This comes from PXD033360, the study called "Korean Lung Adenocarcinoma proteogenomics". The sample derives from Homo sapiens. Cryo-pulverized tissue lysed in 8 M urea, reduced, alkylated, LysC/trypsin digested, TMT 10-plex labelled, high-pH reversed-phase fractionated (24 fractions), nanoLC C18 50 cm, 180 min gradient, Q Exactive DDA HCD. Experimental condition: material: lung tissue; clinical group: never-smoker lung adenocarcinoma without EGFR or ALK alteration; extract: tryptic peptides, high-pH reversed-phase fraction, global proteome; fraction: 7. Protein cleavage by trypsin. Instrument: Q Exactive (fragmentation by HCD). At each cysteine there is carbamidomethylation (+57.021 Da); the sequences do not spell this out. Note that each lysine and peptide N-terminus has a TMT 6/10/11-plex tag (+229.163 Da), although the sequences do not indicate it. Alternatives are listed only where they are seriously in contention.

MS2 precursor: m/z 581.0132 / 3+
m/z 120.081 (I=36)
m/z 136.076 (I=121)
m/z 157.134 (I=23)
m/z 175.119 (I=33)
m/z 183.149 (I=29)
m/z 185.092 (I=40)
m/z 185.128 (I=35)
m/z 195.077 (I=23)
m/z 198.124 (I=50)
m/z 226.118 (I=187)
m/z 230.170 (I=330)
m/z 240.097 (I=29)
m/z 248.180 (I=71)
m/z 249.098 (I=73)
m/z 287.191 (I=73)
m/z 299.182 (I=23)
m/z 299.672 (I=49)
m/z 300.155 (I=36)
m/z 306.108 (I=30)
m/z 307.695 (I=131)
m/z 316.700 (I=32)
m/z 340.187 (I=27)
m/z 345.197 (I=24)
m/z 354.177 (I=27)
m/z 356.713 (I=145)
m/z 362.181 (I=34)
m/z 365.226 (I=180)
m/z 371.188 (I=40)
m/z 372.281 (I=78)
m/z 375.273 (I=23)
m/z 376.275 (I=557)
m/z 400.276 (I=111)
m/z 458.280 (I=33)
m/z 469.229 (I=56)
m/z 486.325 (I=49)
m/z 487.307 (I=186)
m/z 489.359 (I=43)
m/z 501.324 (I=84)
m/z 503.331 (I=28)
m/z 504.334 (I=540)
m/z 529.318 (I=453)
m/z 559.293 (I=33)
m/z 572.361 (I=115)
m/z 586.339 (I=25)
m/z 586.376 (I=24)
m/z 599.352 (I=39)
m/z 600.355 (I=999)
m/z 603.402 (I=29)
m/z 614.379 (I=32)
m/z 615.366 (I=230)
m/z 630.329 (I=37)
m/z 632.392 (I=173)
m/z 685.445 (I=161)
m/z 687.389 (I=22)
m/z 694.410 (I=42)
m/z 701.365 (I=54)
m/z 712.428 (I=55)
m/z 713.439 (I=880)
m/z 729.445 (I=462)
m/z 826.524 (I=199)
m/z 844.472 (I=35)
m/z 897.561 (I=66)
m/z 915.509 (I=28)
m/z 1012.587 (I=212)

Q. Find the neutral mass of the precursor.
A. It is 1740.018 Da, since (m/z − 1.00728) × 3 gives that value.

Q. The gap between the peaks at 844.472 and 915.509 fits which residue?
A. For a gap of 71.037, the match is alanine (A), with residue mass 71.037.

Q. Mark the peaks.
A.
y1	376.28
y2	504.33
y3	632.39
y3++	316.70
y4	729.45
y4++	365.23
y5	844.47
y6	915.51
b1	287.19
b2	400.28
b3	529.32
b4	600.36
b5	713.44
b6	826.52
b7	897.56
b8	1012.59
y2-H2O	486.33
y2-NH3	487.31
y3-H2O	614.38
y3-NH3	615.37
y4-NH3++	356.71
a2	372.28
a3	501.32
a4	572.36
a5	685.45
int(AL-CO)	157.13
int(AL)	185.13
int(PQ-CO)	198.12
int(PQ)	226.12
int(LAD)	300.16
int(PQQ)	354.18
tag ion	230.17

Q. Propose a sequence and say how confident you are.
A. GLEALLADPQQK
Assignment confidence: near certain
Other possibilities: none found

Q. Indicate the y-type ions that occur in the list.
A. y1, y2, y3, y4, y5 and y6.